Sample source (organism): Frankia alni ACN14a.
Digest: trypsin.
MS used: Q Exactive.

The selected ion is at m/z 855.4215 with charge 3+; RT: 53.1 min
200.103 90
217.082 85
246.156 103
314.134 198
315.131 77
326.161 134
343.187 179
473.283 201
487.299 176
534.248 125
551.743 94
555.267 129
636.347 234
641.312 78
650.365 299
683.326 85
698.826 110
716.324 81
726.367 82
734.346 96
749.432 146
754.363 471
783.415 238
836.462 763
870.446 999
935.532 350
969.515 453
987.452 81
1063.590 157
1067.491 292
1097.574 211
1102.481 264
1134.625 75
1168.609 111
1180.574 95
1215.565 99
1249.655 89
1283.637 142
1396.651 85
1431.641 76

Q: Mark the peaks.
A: internal-AQ at 200.103; internal-TD at 217.082; y2 at 246.156; internal-PTD at 314.134; internal-DAQ at 315.131; b2-NH3 at 326.161; b2 at 343.187; y5 at 473.283; b10^2 at 534.248; b4 at 555.267; y6 at 636.347; b12^2 at 641.312; b6 at 683.326; b13^2 at 698.826; a7 at 726.367; b14^2 at 734.346; b7 at 754.363; y7 at 783.415; y8 at 870.446; y9 at 969.515; b10 at 1067.491; y10 at 1097.574; y11 at 1168.609; b11 at 1180.574; y12 at 1283.637; b13 at 1396.651

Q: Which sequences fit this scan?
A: WRPDGAAPTDLTDAQVSFYGAVAR - 99%